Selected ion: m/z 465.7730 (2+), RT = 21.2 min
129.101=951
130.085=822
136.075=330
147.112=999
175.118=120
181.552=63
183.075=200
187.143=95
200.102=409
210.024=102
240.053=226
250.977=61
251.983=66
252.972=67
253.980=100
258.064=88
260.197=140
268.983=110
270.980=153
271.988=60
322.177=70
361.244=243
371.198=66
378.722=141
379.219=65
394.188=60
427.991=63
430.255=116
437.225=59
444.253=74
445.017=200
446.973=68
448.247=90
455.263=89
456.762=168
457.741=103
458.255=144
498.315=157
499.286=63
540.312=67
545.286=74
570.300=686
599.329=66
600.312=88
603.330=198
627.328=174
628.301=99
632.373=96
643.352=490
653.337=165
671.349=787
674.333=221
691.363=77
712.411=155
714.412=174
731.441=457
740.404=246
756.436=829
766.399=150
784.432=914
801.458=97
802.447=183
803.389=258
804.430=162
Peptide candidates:
  AQVRDTLK | 0.99
Elemental formula: C39H71N13O13
Calculated monoisotopic mass: 929.5294 Da
Intensity explained: 61%
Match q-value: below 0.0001
Taxon: Homo sapiens
Stretches of unproven order: R4-D5
What each peak is: 129.101 y1-H2O, 130.085 y1-NH3, 147.112 y1, 183.075 b2-NH3, 200.102 b2, 260.197 y2, 361.244 y3, 430.255 y7++, 456.762 precursor-H2O++, 570.300 b5, 632.373 y5, 643.352 a6, 653.337 b6-H2O, 671.349 b6, 714.412 y6-NH3, 731.441 y6, 756.436 a7, 784.432 b7

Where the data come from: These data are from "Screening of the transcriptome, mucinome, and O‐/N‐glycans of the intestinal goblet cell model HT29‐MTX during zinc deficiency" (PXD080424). The sample was obtained from Homo sapiens. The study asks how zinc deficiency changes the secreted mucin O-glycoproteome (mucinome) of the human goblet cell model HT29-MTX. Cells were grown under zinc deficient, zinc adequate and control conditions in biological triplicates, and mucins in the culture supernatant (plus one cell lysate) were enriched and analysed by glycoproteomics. Enzyme: trypsin. Run on Orbitrap Eclipse, fragmented with HCD.